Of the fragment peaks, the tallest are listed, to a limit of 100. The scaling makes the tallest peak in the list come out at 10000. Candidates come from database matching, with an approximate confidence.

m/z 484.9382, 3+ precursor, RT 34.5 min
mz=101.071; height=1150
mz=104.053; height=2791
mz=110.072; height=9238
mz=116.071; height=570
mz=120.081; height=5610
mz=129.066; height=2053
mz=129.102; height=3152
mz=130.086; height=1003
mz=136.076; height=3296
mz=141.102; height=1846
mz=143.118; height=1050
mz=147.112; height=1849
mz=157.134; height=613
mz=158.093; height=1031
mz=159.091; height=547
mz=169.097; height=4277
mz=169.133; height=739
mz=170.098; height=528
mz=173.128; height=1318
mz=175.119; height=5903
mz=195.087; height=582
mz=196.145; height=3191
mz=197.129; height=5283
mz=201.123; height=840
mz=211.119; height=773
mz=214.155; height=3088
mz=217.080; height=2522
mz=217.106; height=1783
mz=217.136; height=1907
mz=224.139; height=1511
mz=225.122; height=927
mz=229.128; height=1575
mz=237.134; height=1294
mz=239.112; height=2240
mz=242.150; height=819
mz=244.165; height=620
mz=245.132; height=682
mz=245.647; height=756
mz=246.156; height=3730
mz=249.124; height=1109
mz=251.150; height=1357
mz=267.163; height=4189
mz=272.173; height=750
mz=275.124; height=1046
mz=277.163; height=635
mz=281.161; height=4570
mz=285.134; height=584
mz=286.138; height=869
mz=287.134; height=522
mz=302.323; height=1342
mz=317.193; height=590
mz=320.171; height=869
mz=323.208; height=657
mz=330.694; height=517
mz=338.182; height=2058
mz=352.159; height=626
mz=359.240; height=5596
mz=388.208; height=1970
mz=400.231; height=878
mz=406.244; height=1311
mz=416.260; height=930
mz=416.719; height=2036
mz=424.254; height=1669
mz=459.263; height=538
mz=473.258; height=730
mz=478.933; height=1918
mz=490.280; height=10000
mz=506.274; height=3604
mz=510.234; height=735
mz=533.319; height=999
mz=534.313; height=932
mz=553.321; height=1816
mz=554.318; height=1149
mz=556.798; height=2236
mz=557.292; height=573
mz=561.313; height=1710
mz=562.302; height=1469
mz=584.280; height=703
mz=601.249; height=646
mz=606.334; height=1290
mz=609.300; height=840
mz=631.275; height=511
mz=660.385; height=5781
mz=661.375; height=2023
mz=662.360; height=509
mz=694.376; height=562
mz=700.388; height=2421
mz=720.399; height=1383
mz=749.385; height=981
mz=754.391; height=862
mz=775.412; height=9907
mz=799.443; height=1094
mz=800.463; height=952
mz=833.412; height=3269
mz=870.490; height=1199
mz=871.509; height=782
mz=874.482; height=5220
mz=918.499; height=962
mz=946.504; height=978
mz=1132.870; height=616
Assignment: QIVTHVDGIMIAR (prob. 0.99)
Modifications: none | Molecular formula: C63H109N19O18S | Theoretical neutral mass: 1451.7919 Da | Error: +0.6 ppm | From protein: Pyruvate kinase (QR46_2469, A0A132NTY8) | Precursor neutral mass: 1451.793 Da | Stretches of unproven order: Q1-I2, G8-I9
Marked peaks: [(101.071, "a1"), (104.053, "Imm-M"), (110.072, "Imm-H"), (158.093, "y1-NH3"), (173.128, "VT-CO internal"), (175.119, "y1"), (201.123, "VT internal"), (211.119, "TH-CO internal"), (214.155, "a2"), (217.136, "IM-CO internal"), (224.139, "b2-H2O"), (225.122, "b2-NH3"), (229.128, "y2-NH3"), (237.134, "HV internal"), (239.112, "TH internal"), (242.150, "b2"), (245.132, "IM internal"), (246.156, "y2"), (281.161, "b5-H2O++"), (286.138, "DGI internal"), (320.171, "VTH-H2O internal"), (323.208, "b3-H2O"), (330.694, "y6++"), (338.182, "VTH internal"), (352.159, "HVD internal"), (359.240, "y3"), (388.208, "y7++"), (416.719, "b8-H2O++"), (424.254, "b4-H2O"), (473.258, "y4-NH3"), (478.933, "parent-H2O+++"), (490.280, "y4"), (506.274, "y9++"), (556.798, "y10++"), (561.313, "b5-H2O"), (562.302, "b5-NH3"), (606.334, "y11++"), (660.385, "y6"), (775.412, "y7"), (833.412, "b8-NH3"), (874.482, "y8"), (946.504, "b9-NH3")]

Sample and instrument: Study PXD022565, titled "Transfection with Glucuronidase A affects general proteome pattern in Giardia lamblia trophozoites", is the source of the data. The sample analysed here came from Giardia duodenalis assemblage B. Recorded for this sample: strain: WBC6; material: trophozoites; genotype: wild type (untransfected); medium: modified TYI-S-33. For digestion, trypsin was used. Instrument = Q Exactive HF; fragmentation = HCD.